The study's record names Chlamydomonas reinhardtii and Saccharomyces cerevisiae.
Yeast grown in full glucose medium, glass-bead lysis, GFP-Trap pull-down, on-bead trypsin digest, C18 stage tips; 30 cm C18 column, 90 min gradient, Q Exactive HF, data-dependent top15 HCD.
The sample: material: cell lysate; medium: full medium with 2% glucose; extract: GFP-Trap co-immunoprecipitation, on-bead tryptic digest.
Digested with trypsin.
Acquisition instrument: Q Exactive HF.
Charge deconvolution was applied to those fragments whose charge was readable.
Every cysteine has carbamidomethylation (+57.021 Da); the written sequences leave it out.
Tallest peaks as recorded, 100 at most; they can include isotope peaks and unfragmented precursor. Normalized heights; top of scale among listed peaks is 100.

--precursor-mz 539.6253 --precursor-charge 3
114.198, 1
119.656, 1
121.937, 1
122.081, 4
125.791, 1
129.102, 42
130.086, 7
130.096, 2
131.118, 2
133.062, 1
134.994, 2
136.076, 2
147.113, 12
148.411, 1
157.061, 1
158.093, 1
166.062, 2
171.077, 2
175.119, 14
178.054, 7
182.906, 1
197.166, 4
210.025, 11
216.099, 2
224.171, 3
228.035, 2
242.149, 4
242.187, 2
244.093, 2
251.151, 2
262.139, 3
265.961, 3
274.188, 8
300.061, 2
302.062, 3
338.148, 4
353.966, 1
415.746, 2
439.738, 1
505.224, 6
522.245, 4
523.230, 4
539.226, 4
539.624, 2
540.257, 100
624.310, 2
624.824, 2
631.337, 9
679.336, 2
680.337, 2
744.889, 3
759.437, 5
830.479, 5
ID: KLQSSNEAKNEQIK - firm
PTMs: none
Formula: C67H117N21O25
Calculated monoisotopic mass: 1615.8529 Da
Bonds covered: 8 of 13
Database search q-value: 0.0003
Source protein: Nuclear migration protein NUM1 (NUM1, Q00402)
Observed mass: 1615.854 Da
Ions assigned:
y1-H2O: 129.102
y1: 147.113
y5: 631.337
y1-NH3: 130.086
y6: 759.437
y7: 830.479
y13++: 744.889
b12++: 679.336
b2: 242.187
parent+++: 539.624
y11++: 624.310
y7++: 415.746